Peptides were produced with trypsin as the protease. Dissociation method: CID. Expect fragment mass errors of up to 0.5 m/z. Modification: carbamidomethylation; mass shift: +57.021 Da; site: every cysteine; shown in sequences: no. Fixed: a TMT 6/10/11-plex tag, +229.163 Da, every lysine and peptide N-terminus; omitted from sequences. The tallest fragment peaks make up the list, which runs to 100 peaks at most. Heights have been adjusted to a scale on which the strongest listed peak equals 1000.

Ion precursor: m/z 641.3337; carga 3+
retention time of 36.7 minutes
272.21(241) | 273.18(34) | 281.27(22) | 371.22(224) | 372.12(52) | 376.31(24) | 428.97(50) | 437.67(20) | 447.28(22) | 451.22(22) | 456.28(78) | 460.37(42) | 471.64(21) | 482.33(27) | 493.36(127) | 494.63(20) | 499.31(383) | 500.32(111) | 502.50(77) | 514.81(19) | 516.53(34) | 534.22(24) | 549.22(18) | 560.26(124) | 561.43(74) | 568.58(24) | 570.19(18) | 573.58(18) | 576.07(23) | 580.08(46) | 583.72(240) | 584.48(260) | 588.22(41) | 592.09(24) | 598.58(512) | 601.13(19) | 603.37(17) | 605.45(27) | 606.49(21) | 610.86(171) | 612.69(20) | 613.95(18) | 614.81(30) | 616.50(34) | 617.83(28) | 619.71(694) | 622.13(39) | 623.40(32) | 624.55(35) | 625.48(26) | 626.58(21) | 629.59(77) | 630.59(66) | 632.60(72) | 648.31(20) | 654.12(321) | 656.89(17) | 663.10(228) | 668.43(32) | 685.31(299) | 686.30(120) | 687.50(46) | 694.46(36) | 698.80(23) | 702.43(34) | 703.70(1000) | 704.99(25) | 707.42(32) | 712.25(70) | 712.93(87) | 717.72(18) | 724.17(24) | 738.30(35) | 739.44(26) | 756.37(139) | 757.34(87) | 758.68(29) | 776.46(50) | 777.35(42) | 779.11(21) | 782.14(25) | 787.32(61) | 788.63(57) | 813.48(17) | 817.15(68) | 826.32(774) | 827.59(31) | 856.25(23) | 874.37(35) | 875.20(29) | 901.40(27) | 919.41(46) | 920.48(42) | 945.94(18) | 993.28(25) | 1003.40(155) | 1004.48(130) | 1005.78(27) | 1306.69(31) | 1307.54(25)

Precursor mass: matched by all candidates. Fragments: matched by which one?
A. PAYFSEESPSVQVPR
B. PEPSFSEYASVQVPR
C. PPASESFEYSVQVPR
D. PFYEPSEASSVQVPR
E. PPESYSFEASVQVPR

PEPSFSEYASVQVPR, option B. Compare the matched b and y ions: 7 for A, 13 for B, 7 for C, 5 for D and 8 for E.

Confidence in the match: high
Annotated peaks:
272.21  y2
371.22  y3
372.12  y3 iso1
456.28  b2
460.37  y8(2+)
493.36  b7-H2O(2+)
499.31  y4
500.32  y4 iso1
583.72  b8(2+)
598.58  y5
619.71  b9(2+)
654.12  b10-H2O(2+)
663.10  b10(2+)
685.31  y6 or y12(2+)
703.70  b11-H2O(2+)
756.37  y7
757.34  y7 iso1
787.32  b5
826.32  b13(2+)
919.41  y8
1003.40  b7